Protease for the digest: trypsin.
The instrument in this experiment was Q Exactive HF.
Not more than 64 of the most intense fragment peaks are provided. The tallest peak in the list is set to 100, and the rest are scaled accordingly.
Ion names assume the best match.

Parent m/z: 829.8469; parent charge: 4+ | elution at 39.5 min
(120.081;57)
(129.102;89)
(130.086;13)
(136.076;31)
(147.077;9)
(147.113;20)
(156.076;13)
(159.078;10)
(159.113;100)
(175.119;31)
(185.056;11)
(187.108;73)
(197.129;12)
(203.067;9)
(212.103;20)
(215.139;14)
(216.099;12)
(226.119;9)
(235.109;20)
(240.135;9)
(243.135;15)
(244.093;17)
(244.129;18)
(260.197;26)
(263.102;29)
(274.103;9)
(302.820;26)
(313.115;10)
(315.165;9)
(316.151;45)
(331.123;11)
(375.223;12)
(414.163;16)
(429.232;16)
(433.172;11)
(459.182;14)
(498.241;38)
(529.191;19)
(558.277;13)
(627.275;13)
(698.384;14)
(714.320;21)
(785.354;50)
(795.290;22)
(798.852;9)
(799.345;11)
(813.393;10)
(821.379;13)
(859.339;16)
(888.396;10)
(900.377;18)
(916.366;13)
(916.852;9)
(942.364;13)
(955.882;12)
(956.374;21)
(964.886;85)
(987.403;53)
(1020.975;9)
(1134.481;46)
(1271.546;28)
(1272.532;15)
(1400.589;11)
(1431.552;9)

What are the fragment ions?
y1 +R at 175.119, y4 +GHE at 498.241, y6 +SE at 714.320, y7 +A at 785.354, y8 +D at 900.377, y10 +FS at 1134.481, y11 +H at 1271.546, y12 +E at 1400.589, y15++ +SDD at 859.339, y16++ +N at 916.366, y17++ +P at 964.886, b2 +SV at 187.108, b3 +E at 316.151, b4 +L at 429.232, b5 +E at 558.277, b9 at 888.396, y17-H2O++ at 955.882, y17-NH3++ at 956.374, b8-H2O at 799.345, b13-NH3 at 1272.532, a2 at 159.113, internal SA at 159.078, internal DS-H2O at 185.056, internal VP at 197.129, internal DS at 203.067, internal PN at 212.103, internal EL-CO at 215.139, internal SGA at 216.099, internal FS at 235.109, internal EL at 243.135, internal QD at 244.093, internal DSA at 274.103, internal QDS-H2O at 313.115, internal QDS at 331.123, internal PNSD at 414.163, internal PNSDD at 529.191, imm(F) at 120.081

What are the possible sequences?
SVELEDSGAQDSAVPNSDDEHFSDASEGHER
Probability correct: 99%